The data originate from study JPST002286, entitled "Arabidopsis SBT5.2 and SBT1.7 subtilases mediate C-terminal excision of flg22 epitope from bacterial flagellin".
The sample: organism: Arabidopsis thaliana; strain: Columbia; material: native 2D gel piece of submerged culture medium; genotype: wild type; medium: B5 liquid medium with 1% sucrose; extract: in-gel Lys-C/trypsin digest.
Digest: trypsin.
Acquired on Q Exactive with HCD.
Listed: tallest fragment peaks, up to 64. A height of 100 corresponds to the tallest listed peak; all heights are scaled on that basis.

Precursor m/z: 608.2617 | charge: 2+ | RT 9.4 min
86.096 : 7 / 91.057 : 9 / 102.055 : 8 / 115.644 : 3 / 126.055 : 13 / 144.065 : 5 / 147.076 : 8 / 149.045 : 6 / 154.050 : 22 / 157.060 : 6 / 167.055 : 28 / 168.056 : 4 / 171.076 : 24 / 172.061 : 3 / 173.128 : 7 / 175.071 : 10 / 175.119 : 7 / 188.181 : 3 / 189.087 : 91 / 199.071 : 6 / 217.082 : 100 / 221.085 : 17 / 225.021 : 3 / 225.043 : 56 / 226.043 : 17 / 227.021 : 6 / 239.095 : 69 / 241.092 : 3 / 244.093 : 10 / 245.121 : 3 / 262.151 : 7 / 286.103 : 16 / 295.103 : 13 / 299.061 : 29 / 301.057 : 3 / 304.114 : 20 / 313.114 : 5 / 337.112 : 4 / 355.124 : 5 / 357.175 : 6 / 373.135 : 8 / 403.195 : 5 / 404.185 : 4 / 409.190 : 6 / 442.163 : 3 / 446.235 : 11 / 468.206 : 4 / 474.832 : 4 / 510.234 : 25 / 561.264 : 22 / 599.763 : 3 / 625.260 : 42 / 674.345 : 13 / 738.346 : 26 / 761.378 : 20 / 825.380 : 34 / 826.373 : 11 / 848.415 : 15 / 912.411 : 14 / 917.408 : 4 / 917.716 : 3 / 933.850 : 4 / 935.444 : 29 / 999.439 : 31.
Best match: SESSSLDTM(+15.99)SR, near certain, 99%
Explained intensity: 59%; Order not shown by the fragments: S1-E2
Identified fragments:
86.096,Imm-L/I
102.055,Imm-E
147.076,int. SS-CO
157.060,int. SS-H2O
175.071,int. SS
175.119,y1
189.087,a2
199.071,b2-H2O
217.082,b2
245.121,y2-NH3
262.151,y2
286.103,b3-H2O
304.114,b3
373.135,b4-H2O
404.185,y7-H2O²⁺
409.190,y3
446.235,y4-CH4SO
510.234,y4
561.264,y5-CH4SO
625.260,y5
674.345,y6-CH4SO
738.346,y6
761.378,y7-CH4SO
825.380,y7
848.415,y8-CH4SO
912.411,y8
935.444,y9-CH4SO
999.439,y9